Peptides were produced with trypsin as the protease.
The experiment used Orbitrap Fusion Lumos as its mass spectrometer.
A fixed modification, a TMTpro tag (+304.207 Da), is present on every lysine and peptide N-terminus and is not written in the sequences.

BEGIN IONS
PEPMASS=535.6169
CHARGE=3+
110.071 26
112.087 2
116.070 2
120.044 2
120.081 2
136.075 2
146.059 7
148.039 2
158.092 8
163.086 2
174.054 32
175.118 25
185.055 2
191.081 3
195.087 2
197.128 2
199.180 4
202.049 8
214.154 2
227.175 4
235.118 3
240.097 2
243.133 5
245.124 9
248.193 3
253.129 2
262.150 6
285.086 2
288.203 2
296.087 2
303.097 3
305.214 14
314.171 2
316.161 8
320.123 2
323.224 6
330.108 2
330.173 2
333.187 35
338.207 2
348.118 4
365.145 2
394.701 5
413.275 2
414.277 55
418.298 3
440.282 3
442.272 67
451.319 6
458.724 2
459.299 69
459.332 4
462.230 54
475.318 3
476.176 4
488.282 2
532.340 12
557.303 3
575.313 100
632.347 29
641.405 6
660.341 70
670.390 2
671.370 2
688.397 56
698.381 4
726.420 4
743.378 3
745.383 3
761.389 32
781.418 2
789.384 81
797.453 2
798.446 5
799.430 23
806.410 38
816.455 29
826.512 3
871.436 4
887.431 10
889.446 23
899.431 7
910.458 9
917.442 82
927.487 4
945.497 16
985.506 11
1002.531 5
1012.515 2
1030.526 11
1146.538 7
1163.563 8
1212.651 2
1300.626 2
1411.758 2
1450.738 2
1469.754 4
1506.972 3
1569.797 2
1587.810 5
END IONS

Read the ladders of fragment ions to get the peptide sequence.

Precursor (3+) at m/z 535.6169: neutral mass 1603.829 Da.

With water plus a proton (19.018) as the starting point, the y ladder from the C-terminus reads:
y1 175.118: +156.100 = R
y2 262.150: +87.032 = S
y3 333.187: +71.037 = A
y4 462.230: +129.043 = E
y5 575.313: +113.083 = L/I
y6 688.397: +113.084 = L/I
y7 816.455: +128.058 = Q
y8 945.497: +129.042 = E
y? 1163.563: +218.066 = possibly A + M(+15.99), or M + S
The last y ion falls 441.27 short of MH+, which corresponds to H with the terminal +304.21

b series (read from the N-terminus; start 1.007, a proton):
b1 442.272: +441.265 = H with the terminal +304.21
b? 660.341: +218.069 = possibly A + M(+15.99), or M + S
b? 789.384: +129.043 = E
b? 917.442: +128.058 = Q
b? 1030.526: +113.084 = L/I

Putting the steps together: H<218.069>EQLLEASR. This is not a full sequence. Each L may be isoleucine.

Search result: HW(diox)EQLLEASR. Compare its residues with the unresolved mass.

The gap of 218.069 is W(diox), calculated 218.069.
Calculated mass 1603.828 Da; observed 1603.829 Da.

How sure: 90%
Ion assignments: 110.071 is imm H, 112.087 is imm R-NH3, 158.092 is y1-NH3, 175.118 is y1, 199.180 is int(LL-CO), 227.175 is int(LL), 243.133 is int(LE), 245.124 is y2-NH3, 262.150 is y2, 305.214 is intact tag, 314.171 is int(LEA), 316.161 is y3-NH3, 320.123 is int(W(diox)E-CO), 330.108 is int(W(diox)E-H2O), 333.187 is y3, 348.118 is int(W(diox)E), 414.277 is a1, 442.272 is b1, 462.230 is y4, 476.176 is int(W(diox)EQ), 557.303 is y5-H2O, 575.313 is y5, 632.347 is a2, 660.341 is b2, 670.390 is y6-H2O, 671.370 is y6-NH3, 688.397 is y6, 761.389 is a3, 789.384 is b3, 798.446 is y7-H2O, 799.430 is y7-NH3, 816.455 is y7, 889.446 is a4, 899.431 is b4-H2O, 917.442 is b4, 927.487 is y8-H2O, 945.497 is y8, 1002.531 is a5, 1012.515 is b5-H2O, 1030.526 is b5, 1146.538 is y9-NH3, 1163.563 is y9